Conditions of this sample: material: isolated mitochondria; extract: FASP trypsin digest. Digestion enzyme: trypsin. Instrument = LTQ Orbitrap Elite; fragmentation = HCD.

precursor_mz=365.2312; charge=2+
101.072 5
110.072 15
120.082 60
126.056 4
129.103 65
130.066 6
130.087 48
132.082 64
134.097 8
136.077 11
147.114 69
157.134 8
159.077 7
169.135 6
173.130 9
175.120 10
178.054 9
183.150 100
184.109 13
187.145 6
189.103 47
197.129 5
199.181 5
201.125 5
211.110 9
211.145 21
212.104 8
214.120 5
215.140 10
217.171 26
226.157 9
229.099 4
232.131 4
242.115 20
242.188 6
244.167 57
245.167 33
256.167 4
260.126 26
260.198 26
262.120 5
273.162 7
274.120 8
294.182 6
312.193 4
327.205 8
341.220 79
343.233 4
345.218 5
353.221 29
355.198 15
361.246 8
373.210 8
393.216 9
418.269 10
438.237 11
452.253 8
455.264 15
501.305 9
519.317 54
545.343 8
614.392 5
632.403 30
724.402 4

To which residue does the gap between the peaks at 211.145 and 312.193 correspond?
Subtraction gives 101.048, which matches the residue mass of threonine (T) (101.048).

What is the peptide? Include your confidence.
PITGTLK, almost certain, 99%

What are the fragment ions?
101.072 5 ?
110.072 15 ?
120.082 60 ?
126.056 4 ?
129.103 65 y1-H2O
130.066 6 ?
130.087 48 y1-NH3
132.082 64 ?
134.097 8 ?
136.077 11 ?
147.114 69 y1
157.134 8 ?
159.077 7 ?
169.135 6 ?
173.130 9 ?
175.120 10 ?
178.054 9 ?
183.150 100 a2
184.109 13 ?
187.145 6 ?
189.103 47 ?
197.129 5 ?
199.181 5 ?
201.125 5 y4-NH3 2+
211.110 9 ?
211.145 21 b2
212.104 8 ?
214.120 5 ?
215.140 10 ?
217.171 26 ?
226.157 9 ?
229.099 4 ?
232.131 4 ?
242.115 20 internal TGT-H2O
242.188 6 y2-H2O
244.167 57 ?
245.167 33 ?
256.167 4 ?
260.126 26 internal TGT
260.198 26 y2
262.120 5 ?
273.162 7 ?
274.120 8 ?
294.182 6 b3-H2O
312.193 4 b3
327.205 8 ?
341.220 79 ?
343.233 4 y3-H2O
345.218 5 ?
353.221 29 ?
355.198 15 ?
361.246 8 y3
373.210 8 internal ITGT
393.216 9 ?
418.269 10 y4
438.237 11 ?
452.253 8 b5-H2O
455.264 15 ?
501.305 9 y5-H2O
519.317 54 y5
545.343 8 ?
614.392 5 y6-H2O
632.403 30 y6
724.402 4 ?

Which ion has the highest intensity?
m/z 183.150 = a2; the first 2 residues (PI), charge 1+, minus CO.

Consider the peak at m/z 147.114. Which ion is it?
The ion at m/z 147.114 is y1, corresponding to the last residue (K), charge 1+.